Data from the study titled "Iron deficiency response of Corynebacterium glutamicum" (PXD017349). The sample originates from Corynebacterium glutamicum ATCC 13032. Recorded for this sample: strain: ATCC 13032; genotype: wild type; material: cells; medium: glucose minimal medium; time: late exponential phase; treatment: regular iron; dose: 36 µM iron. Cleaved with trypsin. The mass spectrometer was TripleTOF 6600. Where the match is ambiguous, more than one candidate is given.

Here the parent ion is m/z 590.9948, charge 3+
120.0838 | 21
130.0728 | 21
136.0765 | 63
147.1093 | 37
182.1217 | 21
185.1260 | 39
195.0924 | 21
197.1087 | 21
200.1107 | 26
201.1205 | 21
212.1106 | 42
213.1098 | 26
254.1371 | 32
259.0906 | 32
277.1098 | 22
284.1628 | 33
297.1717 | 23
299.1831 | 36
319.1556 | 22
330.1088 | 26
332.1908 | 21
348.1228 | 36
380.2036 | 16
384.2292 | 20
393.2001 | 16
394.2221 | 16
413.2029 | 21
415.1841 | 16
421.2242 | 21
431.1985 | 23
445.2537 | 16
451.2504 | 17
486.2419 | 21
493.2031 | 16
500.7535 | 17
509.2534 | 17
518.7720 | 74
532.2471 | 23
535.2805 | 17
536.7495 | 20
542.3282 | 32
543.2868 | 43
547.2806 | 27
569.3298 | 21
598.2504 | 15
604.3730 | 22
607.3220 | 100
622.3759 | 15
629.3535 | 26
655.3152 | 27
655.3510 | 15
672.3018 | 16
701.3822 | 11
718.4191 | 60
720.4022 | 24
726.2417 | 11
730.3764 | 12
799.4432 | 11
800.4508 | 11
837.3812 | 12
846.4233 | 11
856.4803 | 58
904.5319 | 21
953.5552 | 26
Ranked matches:
  AQVVTGYVPGGISPIGQK: 90%
Calculated monoisotopic mass: 1769.9676 Da | Mass error: -2.8 ppm | Bond coverage: 6 of 17 | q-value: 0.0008 | Organism: Corynebacterium glutamicum | Measured neutral mass: 1769.963 Da | Stretches of unproven order: A1-V8, G10-I12, P14-I15, G16-Q17
Identified fragments:
136.0765,immonium Y
147.1093,y1
332.1908,y3
542.3282,y5
629.3535,y6
856.4803,y9
953.5552,y10